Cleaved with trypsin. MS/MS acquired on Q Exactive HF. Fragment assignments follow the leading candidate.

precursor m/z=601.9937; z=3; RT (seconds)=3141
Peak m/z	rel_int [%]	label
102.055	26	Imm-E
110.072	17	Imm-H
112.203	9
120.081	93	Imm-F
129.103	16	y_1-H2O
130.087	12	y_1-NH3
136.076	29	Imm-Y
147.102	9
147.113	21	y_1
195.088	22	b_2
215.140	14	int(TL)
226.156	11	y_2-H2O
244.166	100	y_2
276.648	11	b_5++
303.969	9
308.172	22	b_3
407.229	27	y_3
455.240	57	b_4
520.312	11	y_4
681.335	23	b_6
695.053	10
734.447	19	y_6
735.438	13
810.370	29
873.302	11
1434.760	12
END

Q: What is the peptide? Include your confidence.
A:
#1 HGIFPEELFTLLYPK (firm, 99%)